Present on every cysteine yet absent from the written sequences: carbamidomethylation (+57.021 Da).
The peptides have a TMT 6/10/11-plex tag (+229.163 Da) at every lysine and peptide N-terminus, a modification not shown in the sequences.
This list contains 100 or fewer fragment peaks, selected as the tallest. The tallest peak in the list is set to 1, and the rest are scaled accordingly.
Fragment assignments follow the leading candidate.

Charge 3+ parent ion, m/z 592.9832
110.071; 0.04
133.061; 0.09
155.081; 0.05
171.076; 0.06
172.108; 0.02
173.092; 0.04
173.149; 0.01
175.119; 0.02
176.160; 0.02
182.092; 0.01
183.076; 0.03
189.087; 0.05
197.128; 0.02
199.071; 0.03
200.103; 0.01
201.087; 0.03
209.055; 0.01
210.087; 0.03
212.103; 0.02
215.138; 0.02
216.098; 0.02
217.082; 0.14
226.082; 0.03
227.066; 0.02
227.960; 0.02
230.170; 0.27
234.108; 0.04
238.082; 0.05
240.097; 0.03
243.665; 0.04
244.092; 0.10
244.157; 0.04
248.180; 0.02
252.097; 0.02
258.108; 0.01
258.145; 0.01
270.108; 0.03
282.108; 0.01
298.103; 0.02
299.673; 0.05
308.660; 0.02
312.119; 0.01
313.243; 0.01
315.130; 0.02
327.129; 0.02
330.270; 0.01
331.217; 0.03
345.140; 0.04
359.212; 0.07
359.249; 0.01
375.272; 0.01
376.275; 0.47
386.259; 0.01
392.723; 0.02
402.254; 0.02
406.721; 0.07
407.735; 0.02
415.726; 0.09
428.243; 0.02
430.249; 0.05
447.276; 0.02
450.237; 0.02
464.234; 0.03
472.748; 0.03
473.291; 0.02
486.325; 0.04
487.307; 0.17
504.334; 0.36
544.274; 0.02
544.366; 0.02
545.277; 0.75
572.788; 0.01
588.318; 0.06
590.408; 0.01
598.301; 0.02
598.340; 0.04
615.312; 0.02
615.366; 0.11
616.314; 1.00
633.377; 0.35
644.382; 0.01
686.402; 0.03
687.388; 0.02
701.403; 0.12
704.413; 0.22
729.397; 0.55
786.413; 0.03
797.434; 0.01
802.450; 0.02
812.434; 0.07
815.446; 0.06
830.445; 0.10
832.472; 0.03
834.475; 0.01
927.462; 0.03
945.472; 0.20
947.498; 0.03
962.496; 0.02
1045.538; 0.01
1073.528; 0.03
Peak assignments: 172.108 -> int QA-CO, 173.092 -> int AE-CO, 183.076 -> int AE-H2O, 189.087 -> int TD-CO, 197.128 -> int LT-H2O, 199.071 -> int TD-H2O, 200.103 -> int QA, 201.087 -> int AE, 215.138 -> int LT, 216.098 -> int DQ-CO, 217.082 -> int TD, 230.170 -> intact tag, 240.097 -> int EQ-H2O, 244.092 -> int DQ, 244.157 -> y2-NH3++, 258.108 -> int EQ, 315.130 -> int DQA, 327.129 -> int TDQ-H2O, 331.217 -> a1, 345.140 -> int TDQ, 359.212 -> b1, 359.249 -> y1-NH3, 376.275 -> y1, 402.254 -> a2, 407.735 -> y5-H2O++, 430.249 -> b2, 486.325 -> y2-H2O, 487.307 -> y2-NH3, 504.334 -> y2, 545.277 -> b3, 588.318 -> a4, 598.301 -> b4-H2O, 615.366 -> y3-H2O, 616.314 -> b4, 633.377 -> y3, 686.402 -> y4-H2O, 687.388 -> y4-NH3, 701.403 -> a5, 704.413 -> y4, 729.397 -> b5, 802.450 -> a6, 812.434 -> b6-H2O, 815.446 -> y5-NH3, 830.445 -> b6, 832.472 -> y5, 927.462 -> b7-H2O, 945.472 -> b7, 947.498 -> y6, 1045.538 -> a8, 1073.528 -> b8
Hits: {"EADALTDQAEQK": "99%"}
Mods: only the fixed ones
Calculated mass: 1775.9307 Da
Mass error: -1.6 ppm
Share of listed intensity explained: 82%
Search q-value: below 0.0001

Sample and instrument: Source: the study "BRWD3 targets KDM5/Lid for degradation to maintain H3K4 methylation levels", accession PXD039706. The material is from Drosophila melanogaster. The sample: material: embryos; time: 18-24 h after egg laying; extract: anti-HA immunoprecipitation; mixed conditions: BRWD3-HA IP and Oregon-R control IP, 3 replicates each. The digestion used trypsin. Instrument: Orbitrap Fusion, HCD.